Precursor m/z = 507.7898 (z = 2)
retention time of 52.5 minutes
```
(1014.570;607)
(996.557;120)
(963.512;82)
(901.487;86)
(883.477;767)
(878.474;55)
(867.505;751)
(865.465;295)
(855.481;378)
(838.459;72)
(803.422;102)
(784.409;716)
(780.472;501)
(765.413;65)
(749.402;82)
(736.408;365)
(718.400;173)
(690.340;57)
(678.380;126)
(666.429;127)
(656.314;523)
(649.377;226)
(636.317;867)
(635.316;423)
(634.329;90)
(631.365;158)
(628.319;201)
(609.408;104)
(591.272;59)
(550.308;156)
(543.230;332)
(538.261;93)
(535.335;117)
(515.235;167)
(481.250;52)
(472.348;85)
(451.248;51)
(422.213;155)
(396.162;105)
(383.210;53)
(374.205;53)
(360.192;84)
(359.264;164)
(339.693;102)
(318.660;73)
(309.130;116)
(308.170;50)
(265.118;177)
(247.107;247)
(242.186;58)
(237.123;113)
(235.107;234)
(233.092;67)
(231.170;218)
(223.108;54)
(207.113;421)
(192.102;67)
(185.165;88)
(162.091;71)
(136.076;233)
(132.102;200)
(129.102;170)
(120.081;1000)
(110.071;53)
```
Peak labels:
  132.102 y1
  231.170 y2
  359.264 y3
  472.348 y4
  609.408 y5
  666.429 y6
  780.472 y7
  867.505 y8
  235.107 b2
  543.230 b5
  656.314 b6
  784.409 b7
  883.477 b8
  865.465 b8-H2O
  207.113 a2
  515.235 a5
  628.319 a6
  855.481 a8
  1014.570 p
  242.186 int IK
  308.170 int GHI
  309.130 int NGH
  396.162 int SNGH
  422.213 int NGHI
  110.071 imm. H
  120.081 imm. F
Rank 1: FSNGHIKVL - secure
Chemical formula: C47H75N13O12 | Matched intensity: 61% | Backbone bonds with an ion: 8 of 8

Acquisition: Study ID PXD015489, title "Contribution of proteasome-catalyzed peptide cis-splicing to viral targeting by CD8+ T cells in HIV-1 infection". The sample comes from Homo sapiens. Experimental condition: strain: CD4.221 HLA-C*03:03 transfectant; material: B cell line cells; treatment: HIV-1 NL4-3 infection; extract: HLA class I-bound peptides (W6/32 immunoprecipitation). The peptides were analyzed without enzymatic digestion. The mass spectrometer used for acquisition was Orbitrap Fusion Lumos.